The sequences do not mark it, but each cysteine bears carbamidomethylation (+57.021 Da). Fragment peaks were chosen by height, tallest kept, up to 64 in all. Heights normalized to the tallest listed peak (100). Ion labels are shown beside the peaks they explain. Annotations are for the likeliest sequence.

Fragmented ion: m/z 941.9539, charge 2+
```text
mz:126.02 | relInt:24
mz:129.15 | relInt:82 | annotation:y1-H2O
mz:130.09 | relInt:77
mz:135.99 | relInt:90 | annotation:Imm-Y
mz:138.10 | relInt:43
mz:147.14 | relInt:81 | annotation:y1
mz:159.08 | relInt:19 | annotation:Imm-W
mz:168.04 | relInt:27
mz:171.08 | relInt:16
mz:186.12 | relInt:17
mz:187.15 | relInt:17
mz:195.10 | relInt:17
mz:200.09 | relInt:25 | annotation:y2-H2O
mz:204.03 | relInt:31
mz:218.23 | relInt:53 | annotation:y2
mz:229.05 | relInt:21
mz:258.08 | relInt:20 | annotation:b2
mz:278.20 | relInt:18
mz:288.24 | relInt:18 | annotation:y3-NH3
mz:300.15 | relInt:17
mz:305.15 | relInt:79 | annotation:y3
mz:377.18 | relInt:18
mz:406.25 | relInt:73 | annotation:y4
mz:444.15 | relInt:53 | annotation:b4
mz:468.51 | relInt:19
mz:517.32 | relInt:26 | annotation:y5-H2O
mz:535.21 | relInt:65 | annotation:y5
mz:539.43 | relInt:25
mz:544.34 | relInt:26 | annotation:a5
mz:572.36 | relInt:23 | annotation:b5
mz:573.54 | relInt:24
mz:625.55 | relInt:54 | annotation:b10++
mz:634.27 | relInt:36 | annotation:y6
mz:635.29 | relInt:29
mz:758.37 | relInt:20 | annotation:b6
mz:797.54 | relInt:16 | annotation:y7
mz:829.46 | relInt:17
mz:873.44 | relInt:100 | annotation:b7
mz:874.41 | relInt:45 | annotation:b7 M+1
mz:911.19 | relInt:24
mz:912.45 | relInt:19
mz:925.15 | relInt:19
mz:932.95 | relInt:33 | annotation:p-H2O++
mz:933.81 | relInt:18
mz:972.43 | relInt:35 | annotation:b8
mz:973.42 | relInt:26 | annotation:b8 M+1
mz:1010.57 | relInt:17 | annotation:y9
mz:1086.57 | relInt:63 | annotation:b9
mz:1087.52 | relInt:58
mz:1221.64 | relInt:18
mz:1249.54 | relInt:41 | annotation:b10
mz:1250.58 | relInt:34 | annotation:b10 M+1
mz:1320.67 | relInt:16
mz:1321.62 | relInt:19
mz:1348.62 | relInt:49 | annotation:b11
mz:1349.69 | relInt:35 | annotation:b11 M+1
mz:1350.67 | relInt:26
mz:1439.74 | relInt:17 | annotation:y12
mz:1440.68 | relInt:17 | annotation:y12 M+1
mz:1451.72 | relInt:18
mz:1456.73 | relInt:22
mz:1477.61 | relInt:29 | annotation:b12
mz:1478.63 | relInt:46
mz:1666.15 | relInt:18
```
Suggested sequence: TRADQWN[+0.9840]VNYVETSAK 98%
Mods: deamidation on N7
Formula: C81H123N23O29
Mass error: +4.0 ppm
Intensity explained: 64%
Protein: small monomeric GTPase (RALA, A0A8D0TBS4)
Observed mass: 1881.893 Da

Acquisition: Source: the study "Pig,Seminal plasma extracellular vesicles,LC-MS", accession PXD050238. Species: Sus scrofa domesticus. Sample details: strain: Yorkshire; material: seminal plasma extracellular vesicles; extract: ultracentrifugation-isolated vesicles, urea lysis, FASP trypsin digest. The protease here was trypsin. Acquired on Orbitrap Fusion with HCD. Fragment tolerance: 0.5 m/z.